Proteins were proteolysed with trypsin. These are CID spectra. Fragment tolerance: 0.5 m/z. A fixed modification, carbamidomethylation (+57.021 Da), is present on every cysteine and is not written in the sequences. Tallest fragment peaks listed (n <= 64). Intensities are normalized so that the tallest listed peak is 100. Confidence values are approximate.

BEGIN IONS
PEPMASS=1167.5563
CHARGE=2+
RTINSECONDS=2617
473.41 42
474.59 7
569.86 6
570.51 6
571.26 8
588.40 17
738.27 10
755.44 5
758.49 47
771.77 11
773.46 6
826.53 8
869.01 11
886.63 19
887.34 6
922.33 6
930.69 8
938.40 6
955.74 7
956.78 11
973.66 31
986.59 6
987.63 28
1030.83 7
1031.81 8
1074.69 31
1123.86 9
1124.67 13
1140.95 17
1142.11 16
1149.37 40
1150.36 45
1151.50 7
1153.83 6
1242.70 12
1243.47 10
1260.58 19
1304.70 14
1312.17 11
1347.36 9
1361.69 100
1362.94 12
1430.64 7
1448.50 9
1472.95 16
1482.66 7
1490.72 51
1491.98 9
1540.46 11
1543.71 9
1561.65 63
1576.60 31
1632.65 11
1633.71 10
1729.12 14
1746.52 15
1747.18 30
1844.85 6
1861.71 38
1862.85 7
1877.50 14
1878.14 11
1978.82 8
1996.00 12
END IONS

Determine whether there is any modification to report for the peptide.
None to report.

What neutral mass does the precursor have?
From (m/z − 1.00728) × 2 we get 2333.098 Da.

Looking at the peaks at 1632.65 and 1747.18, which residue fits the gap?
Gap of 114.53 observed, consistent with residue mass 114.04 for asparagine (N).

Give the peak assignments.
473.41 -> y5, 758.49 -> y8 +GLD, 886.63 -> y9 +Q, 987.63 -> y10 +T, 1074.69 -> y11 +S, 1304.70 -> y13 +ET, 1361.69 -> y14 +G, 1490.72 -> y15 +E, 1561.65 -> y16 +A, 1632.65 -> y17 +A, 1747.18 -> y18 +N, 1878.14 -> y19 +M, 773.46 -> b8, 973.66 -> b10 +AE, 1260.58 -> b13 +GET, 1448.50 -> b15 +ST, 1576.60 -> b16 +Q, 1861.71 -> b19 +GLD, 1543.71 -> y16-H2O, 930.69 -> y19-H2O^2, 755.44 -> b8-H2O, 826.53 -> b9-H2O, 955.74 -> b10-H2O, 1242.70 -> b13-H2O, 1430.64 -> b15-H2O, 1844.85 -> b19-NH3, 571.26 -> b6-NH3 or y6-NH3, 588.40 -> y6 or b6, 474.59 -> y5 13C, 1862.85 -> b19 13C

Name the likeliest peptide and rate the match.
GQASIMNAAEGETSTQGLDGLGAR
ID confidence: almost certain, 99%

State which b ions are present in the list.
b8, b10, b13, b15, b16 and b19.

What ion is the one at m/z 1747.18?
The signal at m/z 1747.18 corresponds to y18, namely the last 18 residues (NAAEGETSTQGLDGLGAR), charge 1+.

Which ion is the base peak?
At m/z 1361.69 the ion is y14, which denotes the last 14 residues (GETSTQGLDGLGAR), charge 1+.